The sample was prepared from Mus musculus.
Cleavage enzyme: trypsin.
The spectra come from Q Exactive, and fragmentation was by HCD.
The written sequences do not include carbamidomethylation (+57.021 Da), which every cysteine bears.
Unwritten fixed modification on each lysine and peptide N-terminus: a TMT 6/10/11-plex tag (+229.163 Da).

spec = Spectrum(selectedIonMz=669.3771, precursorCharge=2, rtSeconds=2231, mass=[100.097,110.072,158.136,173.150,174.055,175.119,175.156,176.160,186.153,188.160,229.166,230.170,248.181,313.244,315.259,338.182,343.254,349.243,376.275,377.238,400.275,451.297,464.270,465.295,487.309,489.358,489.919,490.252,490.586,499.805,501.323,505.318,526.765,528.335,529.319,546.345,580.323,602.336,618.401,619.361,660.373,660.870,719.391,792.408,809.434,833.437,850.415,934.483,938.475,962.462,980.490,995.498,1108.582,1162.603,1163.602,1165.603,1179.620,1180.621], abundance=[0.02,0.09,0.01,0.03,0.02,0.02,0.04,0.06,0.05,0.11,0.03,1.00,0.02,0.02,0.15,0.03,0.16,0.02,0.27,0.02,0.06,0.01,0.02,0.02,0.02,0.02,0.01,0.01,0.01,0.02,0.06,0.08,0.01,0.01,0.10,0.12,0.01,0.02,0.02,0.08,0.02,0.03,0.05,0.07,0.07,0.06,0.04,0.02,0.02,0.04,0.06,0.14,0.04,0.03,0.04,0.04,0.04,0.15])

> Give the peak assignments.
376.275	y1 +K
505.318	y2 +E
619.361	y3 +N
809.434	y4 +W[Trp->Kynurenin]
938.475	y5 +E
995.498	y6 +G
343.254	b1 +L
400.275	b2 +G
529.319	b3 +E
719.391	b4 +W[Trp->Kynurenin]
833.437	b5 +N
487.309	y2-H2O
602.336	y3-NH3
792.408	y4-NH3
315.259	a1
501.323	a3
660.373	parent-H2O²⁺
660.870	parent-NH3²⁺
230.170	intact tag

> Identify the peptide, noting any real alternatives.
* LGEW[Trp->Kynurenin]NEK (prob. 0.90)

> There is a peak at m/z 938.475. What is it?
The ion y5 gives the peak at m/z 938.475; it corresponds to the last 5 residues (EWNEK), charge 1+.

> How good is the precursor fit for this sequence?
The m/z should be 669.3769 in theory, so the error is +0.3 ppm.

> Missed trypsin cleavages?
Missed sites: 0.

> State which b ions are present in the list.
b1, b2, b3, b4 and b5.